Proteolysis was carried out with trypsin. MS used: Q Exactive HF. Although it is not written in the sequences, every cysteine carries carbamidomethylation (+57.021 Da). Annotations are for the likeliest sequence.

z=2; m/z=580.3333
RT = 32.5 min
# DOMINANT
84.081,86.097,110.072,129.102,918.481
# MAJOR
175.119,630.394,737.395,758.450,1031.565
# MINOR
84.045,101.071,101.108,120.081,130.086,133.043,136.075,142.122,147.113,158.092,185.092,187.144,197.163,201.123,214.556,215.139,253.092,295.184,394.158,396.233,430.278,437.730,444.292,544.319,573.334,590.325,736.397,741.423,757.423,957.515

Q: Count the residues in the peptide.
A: Number of residues: 10.

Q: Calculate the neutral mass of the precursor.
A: M = (m/z − 1.00728) × 2 = 1158.652 Da.

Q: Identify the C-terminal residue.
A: Arginine, i.e. R.

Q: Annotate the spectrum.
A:
mz,ion
84.045,immonium Q-NH3
84.081,immonium K-NH3
86.097,immonium L/I
101.071,immonium Q
101.108,a1
133.043,immonium C(cam)
158.092,y1-NH3
175.119,y1
430.278,y4
630.394,y6
741.423,y7-NH3
758.450,y7
918.481,y8
1031.565,y9

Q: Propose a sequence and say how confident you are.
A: KICQSLAIAR (99%)

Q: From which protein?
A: Glutathione S-transferase (DPMN_004071, A0A9D4MQK7), residues 60 to 69 (shared; other genes: 1).

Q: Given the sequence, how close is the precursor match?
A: The theoretical m/z is 580.3344, which gives an error of -2.0 ppm.